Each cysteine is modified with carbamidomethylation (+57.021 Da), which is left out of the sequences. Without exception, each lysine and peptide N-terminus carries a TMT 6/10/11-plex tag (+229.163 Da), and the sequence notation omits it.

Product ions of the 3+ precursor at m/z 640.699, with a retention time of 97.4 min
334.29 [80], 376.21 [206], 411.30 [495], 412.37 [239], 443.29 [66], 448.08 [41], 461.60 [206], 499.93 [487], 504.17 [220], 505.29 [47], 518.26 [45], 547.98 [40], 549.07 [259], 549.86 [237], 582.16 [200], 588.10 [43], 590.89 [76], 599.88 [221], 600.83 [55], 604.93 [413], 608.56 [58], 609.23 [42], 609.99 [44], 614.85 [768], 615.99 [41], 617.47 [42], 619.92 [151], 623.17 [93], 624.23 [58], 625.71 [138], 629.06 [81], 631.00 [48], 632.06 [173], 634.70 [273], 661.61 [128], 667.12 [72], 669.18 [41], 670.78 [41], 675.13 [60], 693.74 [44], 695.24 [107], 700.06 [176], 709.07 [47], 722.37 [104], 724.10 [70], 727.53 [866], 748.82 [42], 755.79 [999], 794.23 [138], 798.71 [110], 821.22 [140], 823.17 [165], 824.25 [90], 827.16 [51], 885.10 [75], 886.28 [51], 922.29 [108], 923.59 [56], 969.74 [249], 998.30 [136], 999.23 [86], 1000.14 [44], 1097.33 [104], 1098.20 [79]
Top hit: TSQEPLIVTW[Dioxidation]QK, probability 0.90
Calculated monoisotopic mass: 1919.0770 Da; Explained intensity: 30%; Protein: OX-2 membrane glycoprotein (Cd200, O54901); Position in protein: 55-66; Taxon: Mus musculus; Order not fixed by the main ion series: T1-E4, P5-L6
Fragment annotation:
376.21: y1
443.29: b6^2+
461.60: y5^2+
499.93: b7^2+
504.17: y2
505.29: y2 isotope
549.07: b8^2+
599.88: b9^2+
623.17: y8^2+
634.70: prec-H2O^3+
675.13: b4
722.37: y3
823.17: y4
824.25: y4 isotope
922.29: y5
998.30: b7
999.23: b7 isotope
1097.33: b8
1098.20: b8 isotope

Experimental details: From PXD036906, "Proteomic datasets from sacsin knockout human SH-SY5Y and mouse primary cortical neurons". The sample under study is from Mus musculus. Cleavage enzyme: trypsin. MS2 fragmentation method: CID. The fragment scans are low resolution (about ±0.5 m/z).